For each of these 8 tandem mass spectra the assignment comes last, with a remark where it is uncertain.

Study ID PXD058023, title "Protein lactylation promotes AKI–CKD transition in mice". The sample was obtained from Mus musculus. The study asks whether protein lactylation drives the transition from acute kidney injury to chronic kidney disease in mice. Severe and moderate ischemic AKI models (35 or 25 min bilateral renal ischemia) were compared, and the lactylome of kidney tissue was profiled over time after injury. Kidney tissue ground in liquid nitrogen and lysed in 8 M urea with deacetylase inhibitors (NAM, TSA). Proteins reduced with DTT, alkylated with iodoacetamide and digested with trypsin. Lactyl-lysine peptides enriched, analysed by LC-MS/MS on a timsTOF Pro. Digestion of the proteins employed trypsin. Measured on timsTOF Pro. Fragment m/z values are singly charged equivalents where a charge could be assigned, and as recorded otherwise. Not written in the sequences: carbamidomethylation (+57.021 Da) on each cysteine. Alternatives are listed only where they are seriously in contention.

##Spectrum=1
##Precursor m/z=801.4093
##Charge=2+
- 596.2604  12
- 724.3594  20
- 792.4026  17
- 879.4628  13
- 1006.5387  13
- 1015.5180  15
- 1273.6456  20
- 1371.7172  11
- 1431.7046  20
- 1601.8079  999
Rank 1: AVSESLHPDAK[+86.0368]YAK - 25%; else AVSESLHPDAKYAK[+86.0368] - 10%
Too few site-determining ions to place the modification firmly.
Fragment ions, assuming the first: 1015.5180 y8, 1431.7046 y12, 724.3594 b7, 792.4026 p-H2O++, 1601.8079 p

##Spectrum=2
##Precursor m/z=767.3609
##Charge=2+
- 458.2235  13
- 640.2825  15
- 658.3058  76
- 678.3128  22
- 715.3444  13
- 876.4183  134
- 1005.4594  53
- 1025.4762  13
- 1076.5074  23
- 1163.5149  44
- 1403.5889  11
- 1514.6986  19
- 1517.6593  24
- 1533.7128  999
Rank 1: VDGVSAEPTPESW[+3.9949]R - 35%
Fragment ions: 678.3128 y5, 876.4183 y7, 1005.4594 y8, 1076.5074 y9, 1163.5149 y10, 458.2235 b5, 658.3058 b7, 640.2825 b7-H2O, 1533.7128 p

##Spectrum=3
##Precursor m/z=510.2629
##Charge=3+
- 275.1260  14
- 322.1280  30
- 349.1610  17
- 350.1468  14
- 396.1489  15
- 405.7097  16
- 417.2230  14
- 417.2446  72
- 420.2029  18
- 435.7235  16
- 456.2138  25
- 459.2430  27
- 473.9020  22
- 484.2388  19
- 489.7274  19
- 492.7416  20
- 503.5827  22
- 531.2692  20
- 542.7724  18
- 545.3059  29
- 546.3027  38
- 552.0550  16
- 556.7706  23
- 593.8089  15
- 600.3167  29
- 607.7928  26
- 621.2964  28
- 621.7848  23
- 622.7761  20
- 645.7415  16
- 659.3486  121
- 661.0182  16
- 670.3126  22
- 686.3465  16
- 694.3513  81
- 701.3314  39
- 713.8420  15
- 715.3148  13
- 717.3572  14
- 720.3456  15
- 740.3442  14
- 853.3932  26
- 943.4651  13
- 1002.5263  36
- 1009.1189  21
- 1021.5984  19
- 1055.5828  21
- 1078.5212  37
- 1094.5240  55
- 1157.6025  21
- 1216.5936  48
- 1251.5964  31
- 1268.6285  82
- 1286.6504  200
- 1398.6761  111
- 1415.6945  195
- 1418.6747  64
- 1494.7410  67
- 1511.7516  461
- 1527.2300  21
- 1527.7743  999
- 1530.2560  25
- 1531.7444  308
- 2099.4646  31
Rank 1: LEEHFK[+86.0368]NQELR - 85%
Modifications: hydroxyisobutyrylation on K6
Explained intensity: 27%
Fragment ions: 417.2446 y3, 545.3059 y4, 659.3486 y5, 1157.6025 y8, 1286.6504 y9, 1415.6945 y10, 435.7235 b6++, 492.7416 b7++, 556.7706 b8++, 621.2964 b9++, 1002.5263 y7-H2O, 1268.6285 y9-H2O, 1398.6761 y10-NH3, 484.2388 b7-NH3++, 1094.5240 b8-H2O, 396.1489 internal EEH

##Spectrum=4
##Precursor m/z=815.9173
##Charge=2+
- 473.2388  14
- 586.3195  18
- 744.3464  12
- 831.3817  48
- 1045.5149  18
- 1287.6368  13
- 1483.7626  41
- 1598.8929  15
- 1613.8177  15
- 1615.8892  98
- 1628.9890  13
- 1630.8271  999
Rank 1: FPVEIK[+86.0368]SFYMQR - 40%
Fragment ions: 744.3464 y5, 831.3817 y6, 1045.5149 y7, 1287.6368 y9, 1483.7626 y11, 473.2388 b4, 586.3195 b5, 1630.8271 p

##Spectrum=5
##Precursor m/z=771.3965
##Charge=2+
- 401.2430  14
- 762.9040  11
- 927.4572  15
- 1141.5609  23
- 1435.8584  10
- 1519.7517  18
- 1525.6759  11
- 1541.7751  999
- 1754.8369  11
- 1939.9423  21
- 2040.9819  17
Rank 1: none found

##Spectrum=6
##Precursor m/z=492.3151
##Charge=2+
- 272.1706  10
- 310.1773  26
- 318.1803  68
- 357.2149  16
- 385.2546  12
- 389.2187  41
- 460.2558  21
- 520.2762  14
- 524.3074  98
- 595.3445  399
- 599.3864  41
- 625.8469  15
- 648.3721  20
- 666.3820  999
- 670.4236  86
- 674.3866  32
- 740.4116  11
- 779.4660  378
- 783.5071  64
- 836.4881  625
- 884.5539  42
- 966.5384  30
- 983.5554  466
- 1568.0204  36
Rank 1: VTIAK[+86.0368]IPR - 40%
Fragment ions: 272.1706 y2, 385.2546 y3, 670.4236 y5, 783.5071 y6, 884.5539 y7

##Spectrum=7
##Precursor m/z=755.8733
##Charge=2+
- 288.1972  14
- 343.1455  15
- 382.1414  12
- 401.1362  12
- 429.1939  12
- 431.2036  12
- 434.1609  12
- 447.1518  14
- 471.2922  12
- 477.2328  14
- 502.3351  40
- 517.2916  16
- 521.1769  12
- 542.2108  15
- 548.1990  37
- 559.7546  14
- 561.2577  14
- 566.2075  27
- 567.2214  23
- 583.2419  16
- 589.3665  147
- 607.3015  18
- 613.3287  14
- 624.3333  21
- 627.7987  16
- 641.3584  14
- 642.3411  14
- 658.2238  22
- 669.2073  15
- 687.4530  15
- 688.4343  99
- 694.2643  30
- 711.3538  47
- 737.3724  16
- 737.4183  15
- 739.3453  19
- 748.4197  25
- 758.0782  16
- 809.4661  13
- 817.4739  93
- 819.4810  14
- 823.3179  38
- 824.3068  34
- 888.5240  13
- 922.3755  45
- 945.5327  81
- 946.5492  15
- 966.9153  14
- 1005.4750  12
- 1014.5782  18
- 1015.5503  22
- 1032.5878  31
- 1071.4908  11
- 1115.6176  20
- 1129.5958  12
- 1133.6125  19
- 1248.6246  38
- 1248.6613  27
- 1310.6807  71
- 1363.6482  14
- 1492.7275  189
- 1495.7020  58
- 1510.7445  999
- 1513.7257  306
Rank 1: FDDTSQEVSK[+86.0368]LR - 90%
Modifications: hydroxyisobutyrylation on K10
Explained intensity: 22%
Fragment ions: 502.3351 y3, 589.3665 y4, 688.4343 y5, 817.4739 y6, 945.5327 y7, 1133.6125 y9, 566.2075 b5, 694.2643 b6, 823.3179 b7, 922.3755 b8, 1015.5503 y8-NH3, 548.1990 b5-H2O

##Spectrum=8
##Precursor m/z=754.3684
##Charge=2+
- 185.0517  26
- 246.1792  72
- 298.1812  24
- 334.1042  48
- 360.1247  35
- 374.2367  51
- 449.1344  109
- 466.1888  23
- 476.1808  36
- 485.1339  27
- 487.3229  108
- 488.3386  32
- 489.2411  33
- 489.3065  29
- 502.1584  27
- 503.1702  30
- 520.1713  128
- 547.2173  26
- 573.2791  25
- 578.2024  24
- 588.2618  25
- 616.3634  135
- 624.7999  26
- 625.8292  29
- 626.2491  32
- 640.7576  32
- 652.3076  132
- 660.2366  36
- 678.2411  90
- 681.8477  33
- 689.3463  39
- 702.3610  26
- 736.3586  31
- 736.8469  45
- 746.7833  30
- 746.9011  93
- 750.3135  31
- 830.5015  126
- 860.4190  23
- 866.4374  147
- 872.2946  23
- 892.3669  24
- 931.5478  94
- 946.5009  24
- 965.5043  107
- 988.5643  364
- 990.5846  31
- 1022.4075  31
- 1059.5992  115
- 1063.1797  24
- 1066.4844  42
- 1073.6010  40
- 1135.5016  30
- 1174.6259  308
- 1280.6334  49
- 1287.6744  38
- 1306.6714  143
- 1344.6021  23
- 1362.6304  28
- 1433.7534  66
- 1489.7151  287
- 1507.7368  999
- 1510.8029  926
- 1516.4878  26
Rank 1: DSMDAGTK[+86.0368]ELQVK - 90%
Modifications: hydroxyisobutyrylation on K8
Explained intensity: 32%
Fragment ions: 246.1792 y2, 374.2367 y3, 487.3229 y4, 616.3634 y5, 830.5015 y6, 931.5478 y7, 988.5643 y8, 1059.5992 y9, 1174.6259 y10, 334.1042 b3, 449.1344 b4, 520.1713 b5, 678.2411 b7, 892.3669 b8, 1287.6744 y11-H2O, 502.1584 b5-H2O, 660.2366 b7-H2O, 1344.6021 b12-NH3